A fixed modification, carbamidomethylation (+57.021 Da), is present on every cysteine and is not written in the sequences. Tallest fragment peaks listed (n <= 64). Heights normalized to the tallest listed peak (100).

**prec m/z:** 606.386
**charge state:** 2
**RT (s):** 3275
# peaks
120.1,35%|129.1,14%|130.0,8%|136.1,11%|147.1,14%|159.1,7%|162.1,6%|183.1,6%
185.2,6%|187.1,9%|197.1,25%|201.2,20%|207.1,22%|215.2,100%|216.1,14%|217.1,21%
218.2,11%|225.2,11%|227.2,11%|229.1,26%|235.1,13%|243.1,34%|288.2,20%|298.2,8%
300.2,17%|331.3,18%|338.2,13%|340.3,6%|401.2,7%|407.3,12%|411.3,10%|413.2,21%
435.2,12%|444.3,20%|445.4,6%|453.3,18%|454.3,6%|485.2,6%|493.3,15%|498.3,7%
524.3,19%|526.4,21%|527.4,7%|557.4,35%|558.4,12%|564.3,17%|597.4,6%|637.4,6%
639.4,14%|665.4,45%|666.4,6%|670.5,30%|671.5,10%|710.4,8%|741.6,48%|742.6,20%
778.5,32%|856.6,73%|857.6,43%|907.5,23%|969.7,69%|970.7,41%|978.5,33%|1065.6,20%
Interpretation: EILDAILLLAK 99%
Mods: none | Formula: C57H102N12O16 | Calculated mass: 1210.7537 Da | Share of listed intensity explained: 56% | Cleavages seen: 9 of 10 | Residues the ladder does not order: E1-I2
Peak annotations: y1-H2O (129.1), y1 (147.1), y2-NH3 (201.2), a2 (215.2), y2 (218.2), b2-H2O (225.2), b2 (243.1), y3 (331.3), b3-H2O (338.2), y4 (444.3), y4 isotope (445.4), b4-H2O (453.3), y9^2 (485.2), b5-H2O (524.3), y5 (557.4), y5 isotope (558.4), parent-H2O^2 (597.4), b6-H2O (637.4), y6 (670.5), y6 isotope (671.5), y7 (741.6), y7 isotope (742.6), y8 (856.6), y8 isotope (857.6), y9 (969.7), y9 isotope (970.7), b10 (1065.6)

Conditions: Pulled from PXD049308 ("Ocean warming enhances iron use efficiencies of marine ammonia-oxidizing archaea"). Sample origin: Nitrosopumilus maritimus SCM1. Sample conditions: strain: SCM1; material: whole cells; medium: trace metal clean medium with 1 mM ammonia. Protein cleavage by trypsin. What were the spectra measured on? Orbitrap Fusion. The fragment scans are low resolution (about ±0.5 m/z).